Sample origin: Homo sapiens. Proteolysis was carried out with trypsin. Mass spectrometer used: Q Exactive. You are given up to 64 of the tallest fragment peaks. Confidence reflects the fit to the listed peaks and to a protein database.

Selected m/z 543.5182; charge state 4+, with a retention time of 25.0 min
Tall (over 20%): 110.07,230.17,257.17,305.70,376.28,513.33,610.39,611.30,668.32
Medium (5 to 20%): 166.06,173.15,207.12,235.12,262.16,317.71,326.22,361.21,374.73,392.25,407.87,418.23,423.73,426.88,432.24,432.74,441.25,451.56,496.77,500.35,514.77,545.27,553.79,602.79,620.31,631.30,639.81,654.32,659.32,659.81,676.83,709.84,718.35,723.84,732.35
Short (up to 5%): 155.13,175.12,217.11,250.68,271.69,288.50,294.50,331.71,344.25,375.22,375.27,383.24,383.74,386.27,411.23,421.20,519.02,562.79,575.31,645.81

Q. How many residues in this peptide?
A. 14 amino acid residues.

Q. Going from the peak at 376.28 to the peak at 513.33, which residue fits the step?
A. Delta = 137.05; match: histidine (H) (residue mass 137.06).

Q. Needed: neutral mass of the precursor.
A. 2170.044 Da. Working: subtract the proton mass 1.00728 from the m/z, then multiply by 4.

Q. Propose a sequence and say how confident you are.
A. (tmt)-RRHS(ph)DENDGGQPHK(tmt) - confident

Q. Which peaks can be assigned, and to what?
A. 376.28: y(1); 257.17: y(2)++; 513.33: y(2); 110.07: imm. H; 230.17: intact tag; 610.39: y(3); 305.70: y(3)++; 668.32: b(10)-H3PO4++; 611.30: b(8)-H3PO4++; 432.24: b(5)-H3PO4++; 235.12: internal PH; 374.73: b(4)-H3PO4++; 207.12: internal PH-CO; 732.35: b(11)-H3PO4++; 553.79: b(7)-H3PO4++; 639.81: b(9)-H3PO4++; 418.23: y(6)-NH3++; 361.21: y(4)-NH3++; 496.77: b(6)-H3PO4++; 386.27: b(1); 331.71: b(3)-NH3++; 271.69: b(2)++; 519.02: parent-H3PO4++++

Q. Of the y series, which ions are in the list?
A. y1, y2 and y3.